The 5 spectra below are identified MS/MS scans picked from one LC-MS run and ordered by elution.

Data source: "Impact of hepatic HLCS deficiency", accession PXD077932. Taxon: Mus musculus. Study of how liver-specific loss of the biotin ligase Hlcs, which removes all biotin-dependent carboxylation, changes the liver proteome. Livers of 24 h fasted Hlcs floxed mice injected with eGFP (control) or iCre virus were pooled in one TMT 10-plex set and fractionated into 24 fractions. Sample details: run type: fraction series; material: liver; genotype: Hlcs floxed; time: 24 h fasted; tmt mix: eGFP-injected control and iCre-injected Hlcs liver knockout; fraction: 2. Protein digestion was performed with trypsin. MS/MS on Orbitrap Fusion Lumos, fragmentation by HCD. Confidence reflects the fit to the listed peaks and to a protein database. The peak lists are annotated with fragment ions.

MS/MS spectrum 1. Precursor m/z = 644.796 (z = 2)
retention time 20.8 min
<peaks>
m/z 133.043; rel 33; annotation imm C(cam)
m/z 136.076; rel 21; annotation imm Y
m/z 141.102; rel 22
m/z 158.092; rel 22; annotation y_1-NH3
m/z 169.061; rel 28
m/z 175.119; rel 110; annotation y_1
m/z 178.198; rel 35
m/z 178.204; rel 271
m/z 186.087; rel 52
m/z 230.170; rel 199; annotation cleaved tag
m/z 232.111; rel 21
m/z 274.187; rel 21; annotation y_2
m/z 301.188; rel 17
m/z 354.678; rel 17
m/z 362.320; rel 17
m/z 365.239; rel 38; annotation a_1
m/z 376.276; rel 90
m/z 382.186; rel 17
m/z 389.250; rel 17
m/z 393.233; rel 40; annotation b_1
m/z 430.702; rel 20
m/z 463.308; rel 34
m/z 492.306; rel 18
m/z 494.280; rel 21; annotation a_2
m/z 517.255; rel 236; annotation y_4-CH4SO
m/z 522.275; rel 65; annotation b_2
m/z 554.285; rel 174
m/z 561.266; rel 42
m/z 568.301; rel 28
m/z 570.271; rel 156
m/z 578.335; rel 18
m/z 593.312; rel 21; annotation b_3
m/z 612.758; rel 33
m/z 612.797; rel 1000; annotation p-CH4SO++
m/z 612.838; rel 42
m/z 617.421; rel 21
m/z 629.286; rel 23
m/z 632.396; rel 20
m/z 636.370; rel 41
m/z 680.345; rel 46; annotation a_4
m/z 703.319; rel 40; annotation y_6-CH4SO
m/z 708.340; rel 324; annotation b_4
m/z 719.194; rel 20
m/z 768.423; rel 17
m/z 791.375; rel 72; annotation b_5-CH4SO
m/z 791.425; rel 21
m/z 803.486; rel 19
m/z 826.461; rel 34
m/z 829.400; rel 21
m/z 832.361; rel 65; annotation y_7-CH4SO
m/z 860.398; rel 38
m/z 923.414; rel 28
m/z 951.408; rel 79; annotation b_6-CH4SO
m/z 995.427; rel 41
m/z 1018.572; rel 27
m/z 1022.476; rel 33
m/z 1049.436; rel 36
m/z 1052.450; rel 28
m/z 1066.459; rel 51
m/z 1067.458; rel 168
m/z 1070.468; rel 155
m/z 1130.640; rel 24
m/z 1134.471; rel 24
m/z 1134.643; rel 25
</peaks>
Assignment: [TMT6plex]-YEADM[Oxidation]C[Carbamidomethyl]VR, probability 99%

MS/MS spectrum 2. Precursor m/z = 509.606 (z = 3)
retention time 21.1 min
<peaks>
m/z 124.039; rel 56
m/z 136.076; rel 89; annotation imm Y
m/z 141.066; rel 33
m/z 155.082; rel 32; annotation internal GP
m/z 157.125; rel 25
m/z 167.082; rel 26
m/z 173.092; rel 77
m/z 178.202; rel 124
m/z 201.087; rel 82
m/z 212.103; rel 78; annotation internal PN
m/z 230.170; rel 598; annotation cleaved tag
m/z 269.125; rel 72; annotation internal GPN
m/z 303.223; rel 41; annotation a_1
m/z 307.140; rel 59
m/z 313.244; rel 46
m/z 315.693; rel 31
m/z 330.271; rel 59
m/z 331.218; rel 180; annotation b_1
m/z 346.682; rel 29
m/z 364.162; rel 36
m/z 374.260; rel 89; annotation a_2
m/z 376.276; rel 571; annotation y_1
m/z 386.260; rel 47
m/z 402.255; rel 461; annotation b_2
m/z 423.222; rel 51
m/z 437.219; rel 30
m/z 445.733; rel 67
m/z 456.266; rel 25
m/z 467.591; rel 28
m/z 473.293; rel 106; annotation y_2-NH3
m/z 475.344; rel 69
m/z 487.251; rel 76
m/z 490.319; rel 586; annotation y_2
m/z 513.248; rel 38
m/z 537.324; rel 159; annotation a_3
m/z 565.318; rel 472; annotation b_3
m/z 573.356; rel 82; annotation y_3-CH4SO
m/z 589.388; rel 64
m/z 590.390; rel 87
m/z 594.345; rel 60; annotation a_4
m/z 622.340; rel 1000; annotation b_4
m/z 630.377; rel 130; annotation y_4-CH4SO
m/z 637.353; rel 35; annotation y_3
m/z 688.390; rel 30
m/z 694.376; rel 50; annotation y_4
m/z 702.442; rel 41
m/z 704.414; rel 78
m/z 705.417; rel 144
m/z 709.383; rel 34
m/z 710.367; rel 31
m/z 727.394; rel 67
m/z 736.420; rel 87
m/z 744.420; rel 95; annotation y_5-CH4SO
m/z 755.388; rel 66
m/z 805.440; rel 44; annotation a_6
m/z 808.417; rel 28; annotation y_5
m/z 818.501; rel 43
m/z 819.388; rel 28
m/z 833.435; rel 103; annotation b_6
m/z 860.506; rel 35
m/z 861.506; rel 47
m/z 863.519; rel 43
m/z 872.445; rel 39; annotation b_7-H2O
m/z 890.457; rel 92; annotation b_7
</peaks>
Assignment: [TMT6plex]-TAYGPNGM[Oxidation]NK[TMT6plex], probability 99%

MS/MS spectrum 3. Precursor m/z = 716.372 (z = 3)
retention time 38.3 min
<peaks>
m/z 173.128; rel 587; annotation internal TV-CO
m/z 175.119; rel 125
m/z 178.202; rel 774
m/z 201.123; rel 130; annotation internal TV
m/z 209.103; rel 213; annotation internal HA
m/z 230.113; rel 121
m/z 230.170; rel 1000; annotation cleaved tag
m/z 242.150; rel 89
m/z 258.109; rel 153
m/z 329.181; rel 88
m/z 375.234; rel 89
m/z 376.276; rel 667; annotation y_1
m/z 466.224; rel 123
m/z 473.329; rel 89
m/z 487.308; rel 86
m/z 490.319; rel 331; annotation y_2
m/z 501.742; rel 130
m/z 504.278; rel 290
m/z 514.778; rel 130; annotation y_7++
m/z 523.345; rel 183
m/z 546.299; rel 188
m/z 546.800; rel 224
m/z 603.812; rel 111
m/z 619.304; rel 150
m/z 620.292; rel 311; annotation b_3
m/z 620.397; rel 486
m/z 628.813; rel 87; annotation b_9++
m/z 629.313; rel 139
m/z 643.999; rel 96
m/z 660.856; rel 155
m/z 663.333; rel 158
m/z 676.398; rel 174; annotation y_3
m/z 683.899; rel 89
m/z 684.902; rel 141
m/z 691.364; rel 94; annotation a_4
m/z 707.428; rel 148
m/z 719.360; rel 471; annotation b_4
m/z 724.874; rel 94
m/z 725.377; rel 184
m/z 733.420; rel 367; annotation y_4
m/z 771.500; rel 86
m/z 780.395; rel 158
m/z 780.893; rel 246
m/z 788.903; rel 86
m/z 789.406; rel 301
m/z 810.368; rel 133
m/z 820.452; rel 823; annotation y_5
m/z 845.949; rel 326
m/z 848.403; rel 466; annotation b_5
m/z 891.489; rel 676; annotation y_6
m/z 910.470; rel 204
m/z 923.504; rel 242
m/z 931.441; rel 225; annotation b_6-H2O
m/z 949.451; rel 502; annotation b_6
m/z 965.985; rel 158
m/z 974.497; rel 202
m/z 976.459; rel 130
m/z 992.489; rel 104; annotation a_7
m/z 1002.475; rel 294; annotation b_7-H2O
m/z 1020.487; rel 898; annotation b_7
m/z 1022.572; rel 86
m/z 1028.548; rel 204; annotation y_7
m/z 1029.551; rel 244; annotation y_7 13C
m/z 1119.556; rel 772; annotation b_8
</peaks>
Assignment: [TMT6plex]-EC[Carbamidomethyl]TVETAVHASGWNK[TMT6plex], probability 99%

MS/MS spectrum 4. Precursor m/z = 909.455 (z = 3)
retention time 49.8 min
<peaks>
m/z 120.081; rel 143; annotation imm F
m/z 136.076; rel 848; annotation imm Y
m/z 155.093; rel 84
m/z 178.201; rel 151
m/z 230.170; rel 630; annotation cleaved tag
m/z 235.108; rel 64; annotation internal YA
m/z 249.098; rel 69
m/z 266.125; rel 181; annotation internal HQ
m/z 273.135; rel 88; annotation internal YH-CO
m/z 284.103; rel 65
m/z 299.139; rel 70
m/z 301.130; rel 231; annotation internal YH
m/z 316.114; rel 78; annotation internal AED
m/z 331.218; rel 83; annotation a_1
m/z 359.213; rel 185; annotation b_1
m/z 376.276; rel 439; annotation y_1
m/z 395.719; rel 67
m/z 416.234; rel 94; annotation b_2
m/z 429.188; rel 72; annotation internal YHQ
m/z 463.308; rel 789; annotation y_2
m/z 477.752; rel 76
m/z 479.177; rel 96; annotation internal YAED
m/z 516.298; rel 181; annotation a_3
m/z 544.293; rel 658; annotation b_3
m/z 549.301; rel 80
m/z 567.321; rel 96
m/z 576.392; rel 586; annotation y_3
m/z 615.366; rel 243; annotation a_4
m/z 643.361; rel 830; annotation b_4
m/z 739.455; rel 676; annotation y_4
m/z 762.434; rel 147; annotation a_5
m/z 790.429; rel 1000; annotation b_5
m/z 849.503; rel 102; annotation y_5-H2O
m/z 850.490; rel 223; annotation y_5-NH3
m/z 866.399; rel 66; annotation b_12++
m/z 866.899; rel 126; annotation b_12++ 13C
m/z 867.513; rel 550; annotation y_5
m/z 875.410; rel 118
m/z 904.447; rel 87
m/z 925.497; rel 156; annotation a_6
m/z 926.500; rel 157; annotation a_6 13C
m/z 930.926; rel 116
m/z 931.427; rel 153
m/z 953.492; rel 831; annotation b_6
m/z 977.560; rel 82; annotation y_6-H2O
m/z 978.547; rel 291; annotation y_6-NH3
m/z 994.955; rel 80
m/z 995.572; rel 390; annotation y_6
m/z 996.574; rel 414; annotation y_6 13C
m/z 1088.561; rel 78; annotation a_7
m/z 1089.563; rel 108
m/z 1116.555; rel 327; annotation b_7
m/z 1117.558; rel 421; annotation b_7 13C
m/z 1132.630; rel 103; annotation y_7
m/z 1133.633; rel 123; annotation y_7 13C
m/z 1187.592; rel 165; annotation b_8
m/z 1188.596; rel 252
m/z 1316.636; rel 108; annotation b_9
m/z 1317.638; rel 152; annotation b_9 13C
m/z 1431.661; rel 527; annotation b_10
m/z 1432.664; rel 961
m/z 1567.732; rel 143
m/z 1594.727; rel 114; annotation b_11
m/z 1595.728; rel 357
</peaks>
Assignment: [TMT6plex]-EGQVFYYAEDYHQQYLSK[TMT6plex], probability 99%

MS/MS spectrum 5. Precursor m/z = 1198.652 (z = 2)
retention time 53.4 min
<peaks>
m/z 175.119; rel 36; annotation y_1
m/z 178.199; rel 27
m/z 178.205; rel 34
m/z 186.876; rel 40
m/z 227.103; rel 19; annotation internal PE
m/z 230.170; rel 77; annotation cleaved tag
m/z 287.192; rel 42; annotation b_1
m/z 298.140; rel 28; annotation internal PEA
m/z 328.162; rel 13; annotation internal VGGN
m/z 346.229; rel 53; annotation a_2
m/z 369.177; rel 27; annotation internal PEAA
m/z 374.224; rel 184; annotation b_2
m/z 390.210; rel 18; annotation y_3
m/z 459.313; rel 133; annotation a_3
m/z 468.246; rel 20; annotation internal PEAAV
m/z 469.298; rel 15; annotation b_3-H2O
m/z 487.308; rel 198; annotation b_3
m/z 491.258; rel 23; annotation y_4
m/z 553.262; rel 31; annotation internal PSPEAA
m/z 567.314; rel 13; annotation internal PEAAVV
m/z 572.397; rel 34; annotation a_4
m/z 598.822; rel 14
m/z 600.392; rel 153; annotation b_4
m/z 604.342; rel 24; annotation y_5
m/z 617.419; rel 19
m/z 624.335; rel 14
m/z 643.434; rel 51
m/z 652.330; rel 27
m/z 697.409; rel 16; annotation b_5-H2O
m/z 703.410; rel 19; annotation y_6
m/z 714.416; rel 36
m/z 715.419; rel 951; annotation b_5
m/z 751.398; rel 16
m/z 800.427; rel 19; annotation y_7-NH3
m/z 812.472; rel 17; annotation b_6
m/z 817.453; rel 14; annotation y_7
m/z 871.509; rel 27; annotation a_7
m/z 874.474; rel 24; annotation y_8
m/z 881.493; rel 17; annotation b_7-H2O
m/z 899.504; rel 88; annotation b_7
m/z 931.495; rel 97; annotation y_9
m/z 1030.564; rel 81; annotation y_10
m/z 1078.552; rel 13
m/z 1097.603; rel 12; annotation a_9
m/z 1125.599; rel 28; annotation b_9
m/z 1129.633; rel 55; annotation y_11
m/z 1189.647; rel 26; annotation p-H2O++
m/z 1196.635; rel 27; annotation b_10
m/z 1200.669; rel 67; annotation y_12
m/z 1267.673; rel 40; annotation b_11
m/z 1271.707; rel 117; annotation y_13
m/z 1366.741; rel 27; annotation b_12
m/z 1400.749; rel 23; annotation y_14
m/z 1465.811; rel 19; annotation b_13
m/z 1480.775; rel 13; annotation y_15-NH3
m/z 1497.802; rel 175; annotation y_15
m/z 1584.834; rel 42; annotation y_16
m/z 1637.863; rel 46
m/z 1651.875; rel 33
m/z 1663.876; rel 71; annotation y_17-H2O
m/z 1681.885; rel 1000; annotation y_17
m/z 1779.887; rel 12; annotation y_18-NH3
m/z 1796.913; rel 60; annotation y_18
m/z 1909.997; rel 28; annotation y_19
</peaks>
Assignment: [TMT6plex]-GSILDPSPEAAVVGGNVLTSQR, probability 99%